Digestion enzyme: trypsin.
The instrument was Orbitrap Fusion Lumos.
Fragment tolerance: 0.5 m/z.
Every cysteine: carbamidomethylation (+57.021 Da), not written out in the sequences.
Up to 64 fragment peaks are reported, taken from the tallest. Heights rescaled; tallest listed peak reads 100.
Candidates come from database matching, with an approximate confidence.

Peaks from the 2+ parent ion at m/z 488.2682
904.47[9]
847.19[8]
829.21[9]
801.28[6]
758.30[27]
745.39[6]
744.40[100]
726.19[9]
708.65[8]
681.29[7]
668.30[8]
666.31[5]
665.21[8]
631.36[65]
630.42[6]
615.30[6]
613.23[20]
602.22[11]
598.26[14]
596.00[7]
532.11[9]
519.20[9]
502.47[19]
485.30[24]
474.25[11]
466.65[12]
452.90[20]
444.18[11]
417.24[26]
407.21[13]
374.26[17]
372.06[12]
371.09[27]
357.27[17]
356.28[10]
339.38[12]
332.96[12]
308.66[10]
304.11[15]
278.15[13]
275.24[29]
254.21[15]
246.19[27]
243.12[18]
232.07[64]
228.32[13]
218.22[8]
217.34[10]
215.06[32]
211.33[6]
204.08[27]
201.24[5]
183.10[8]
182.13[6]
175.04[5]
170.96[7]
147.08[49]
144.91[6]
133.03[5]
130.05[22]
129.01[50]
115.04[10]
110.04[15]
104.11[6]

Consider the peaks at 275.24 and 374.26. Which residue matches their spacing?
Here the gap is 99.02, a match for valine (V) with its residue mass of 99.07.

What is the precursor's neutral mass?
The m/z less the proton mass (1.00728), all multiplied by 2, is 974.522 Da.

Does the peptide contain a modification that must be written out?
No.

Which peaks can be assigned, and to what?
129.01 (y1-H2O), 147.08 (y1), 204.08 (a2), 232.07 (b2), 275.24 (y2), 356.28 (y3-H2O), 357.27 (y3-NH3), 374.26 (y3), 452.90 (y7++), 474.25 (b4), 485.30 (y4-NH3), 602.22 (b5), 631.36 (y5), 744.40 (y6), 745.39 (y6 M+1), 904.47 (y7)

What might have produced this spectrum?
1. ACIEQVKK (high)

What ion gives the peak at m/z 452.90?
It is y7++ at m/z 452.90: the last 7 residues (CIEQVKK), charge 2+.

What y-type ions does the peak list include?
y1, y2, y3, y5, y6 and y7.